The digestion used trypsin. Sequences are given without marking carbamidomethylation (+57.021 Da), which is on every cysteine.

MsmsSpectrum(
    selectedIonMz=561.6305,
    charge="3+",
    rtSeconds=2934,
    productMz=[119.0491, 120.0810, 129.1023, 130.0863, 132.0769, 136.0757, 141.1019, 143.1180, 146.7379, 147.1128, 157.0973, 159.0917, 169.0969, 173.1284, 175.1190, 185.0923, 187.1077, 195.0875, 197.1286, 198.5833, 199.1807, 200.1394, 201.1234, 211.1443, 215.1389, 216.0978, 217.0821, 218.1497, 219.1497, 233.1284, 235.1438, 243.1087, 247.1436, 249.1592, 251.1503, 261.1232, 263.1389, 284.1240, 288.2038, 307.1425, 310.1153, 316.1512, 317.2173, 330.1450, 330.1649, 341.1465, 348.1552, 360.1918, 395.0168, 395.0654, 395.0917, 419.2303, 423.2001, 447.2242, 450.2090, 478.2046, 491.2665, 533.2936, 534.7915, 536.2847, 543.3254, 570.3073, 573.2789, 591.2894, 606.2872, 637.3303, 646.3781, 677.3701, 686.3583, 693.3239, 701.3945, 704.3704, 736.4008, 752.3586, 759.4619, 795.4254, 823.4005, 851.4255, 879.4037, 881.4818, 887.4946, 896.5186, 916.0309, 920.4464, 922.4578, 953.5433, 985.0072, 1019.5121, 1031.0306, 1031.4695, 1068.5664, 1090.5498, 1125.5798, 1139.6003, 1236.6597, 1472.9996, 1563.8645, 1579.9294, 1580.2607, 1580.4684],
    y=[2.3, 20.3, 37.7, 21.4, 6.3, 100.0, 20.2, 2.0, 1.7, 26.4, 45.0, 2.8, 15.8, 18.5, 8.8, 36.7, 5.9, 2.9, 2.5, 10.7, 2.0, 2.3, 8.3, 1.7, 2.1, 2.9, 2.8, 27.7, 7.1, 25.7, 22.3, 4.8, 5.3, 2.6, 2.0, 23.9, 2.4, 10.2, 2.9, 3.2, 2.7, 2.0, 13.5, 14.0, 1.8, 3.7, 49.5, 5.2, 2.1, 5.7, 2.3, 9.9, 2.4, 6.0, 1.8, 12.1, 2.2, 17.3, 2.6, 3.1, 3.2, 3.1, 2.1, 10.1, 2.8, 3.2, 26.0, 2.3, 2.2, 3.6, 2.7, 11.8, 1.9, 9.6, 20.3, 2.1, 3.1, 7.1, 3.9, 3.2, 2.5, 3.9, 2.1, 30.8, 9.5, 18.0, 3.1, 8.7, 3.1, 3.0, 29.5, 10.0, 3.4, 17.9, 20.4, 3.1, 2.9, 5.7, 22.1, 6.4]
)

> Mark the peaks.
y1 +K (147.11); y2 +A (218.15); y3 +V (317.22); y5 +TD (533.29); y6 +I (646.38); y7 +L (759.46); y8 +H (896.52); y9 +G (953.54); y10 +N[+0.9840] (1068.57); y10(2+) (534.79); y11 +A (1139.60); y11(2+) (570.31); y12 +P (1236.66); b2 +SP (185.09); b3 +Y (348.16); b4 +V (447.22); y1-18 (129.10); y1-17 (130.09); y2-18 (200.14); y2-17 (201.12); b3-18 (330.15); a2 (157.10); a4 (419.23); internal PA-28 (141.10); internal PA (169.10); internal GH (195.09); internal VP (197.13); internal IT (215.14); internal TD (217.08); internal PY-28 (233.13); internal YV-28 (235.14); internal HL (251.15); internal PY (261.12); internal YV (263.14); internal PAN[+0.9840] (284.12); internal N[+0.9840]GH (310.12); internal TDV (316.15); internal ITD (330.16); internal PAN[+0.9840]G (341.15); internal PYV (360.19); internal N[+0.9840]GHL (423.20); internal PAN[+0.9840]GH (478.20); internal PAN[+0.9840]GHL (591.29); imm Y (136.08)

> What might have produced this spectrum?
SPYVPAN[+0.9840]GHLITDVAK
Confidence: confident, 99%
Not ruled out: none

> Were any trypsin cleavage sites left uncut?
None.